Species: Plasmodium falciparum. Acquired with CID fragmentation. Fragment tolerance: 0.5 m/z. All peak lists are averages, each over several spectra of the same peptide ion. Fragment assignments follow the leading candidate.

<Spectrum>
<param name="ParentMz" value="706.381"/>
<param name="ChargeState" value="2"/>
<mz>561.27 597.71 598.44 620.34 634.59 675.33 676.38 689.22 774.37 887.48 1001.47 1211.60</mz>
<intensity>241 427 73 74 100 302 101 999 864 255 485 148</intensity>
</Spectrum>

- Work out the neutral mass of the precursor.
  M = (m/z − 1.00728) × 2 = 1410.747 Da.

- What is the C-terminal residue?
  R, arginine.

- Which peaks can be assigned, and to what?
  561.27 is y5+, 675.33 is y6+ +N, 774.37 is y7+ +V, 887.48 is y8+ +I, 1001.47 is y9+ +N, 1211.60 is y11+ +PL, 620.34 is b6-H2O+, 676.38 is y6+ isotope

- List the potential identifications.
  SIPLNIVNDVGDR
Certainty: 0.99
Lower-ranked matches: none

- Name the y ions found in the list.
  y5, y6, y7, y8, y9 and y11.

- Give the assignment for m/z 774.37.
  The peak at m/z 774.37 is y7+: the last 7 residues (VNDVGDR), charge 1+.